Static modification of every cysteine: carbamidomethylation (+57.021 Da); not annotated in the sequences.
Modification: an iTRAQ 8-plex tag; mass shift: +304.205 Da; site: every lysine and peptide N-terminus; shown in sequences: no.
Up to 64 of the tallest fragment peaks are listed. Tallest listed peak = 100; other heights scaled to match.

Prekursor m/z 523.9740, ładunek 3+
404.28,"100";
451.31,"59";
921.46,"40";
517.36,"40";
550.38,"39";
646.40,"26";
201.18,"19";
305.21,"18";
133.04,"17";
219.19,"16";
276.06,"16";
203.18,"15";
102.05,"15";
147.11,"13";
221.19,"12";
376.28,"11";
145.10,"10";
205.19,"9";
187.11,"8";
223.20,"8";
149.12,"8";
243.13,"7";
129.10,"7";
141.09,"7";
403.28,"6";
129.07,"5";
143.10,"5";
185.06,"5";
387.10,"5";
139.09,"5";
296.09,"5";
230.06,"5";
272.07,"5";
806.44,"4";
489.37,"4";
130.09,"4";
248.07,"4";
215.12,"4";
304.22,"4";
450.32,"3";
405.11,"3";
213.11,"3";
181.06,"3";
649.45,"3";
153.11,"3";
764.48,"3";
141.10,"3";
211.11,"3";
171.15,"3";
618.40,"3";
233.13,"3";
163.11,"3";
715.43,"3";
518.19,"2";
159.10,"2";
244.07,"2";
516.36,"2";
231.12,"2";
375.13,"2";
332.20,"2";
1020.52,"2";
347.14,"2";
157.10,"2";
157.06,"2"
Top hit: VIECDVVK
Assignment confidence: 0.99
PTMs: only the fixed ones
Formula: C55[13C]14H120N16[15N]2O20S
Theoretical neutral mass: 1568.9057 Da
Cleavages seen: 7 of 7
Residues whose order the peaks leave open: none
Labelled peaks: 451.31 -> y(1) +K; 550.38 -> y(2) +V; 649.45 -> y(3) +V; 764.48 -> y(4) +D; 404.28 -> b(1) +V; 517.36 -> b(2) +I; 646.40 -> b(3) +E; 806.44 -> b(4) +C; 921.46 -> b(5) +D; 1020.52 -> b(6) +V; 376.28 -> a(1); 489.37 -> a(2); 618.40 -> a(3); 243.13 -> IE internal; 248.07 -> CD-28 internal; 276.06 -> CD internal; 518.19 -> IECD internal; 102.05 -> imm E; 133.04 -> imm C(cam); 305.21 -> intact tag

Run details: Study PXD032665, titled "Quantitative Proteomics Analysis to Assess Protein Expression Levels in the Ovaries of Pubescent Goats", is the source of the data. Derived from Capra hircus. Recorded for this sample: strain: Anhui white goat; material: ovary; itraq mix: prepubertal and pubertal ovaries. Enzyme used for proteolysis: trypsin. Measurements were performed with Q Exactive HF as the instrument.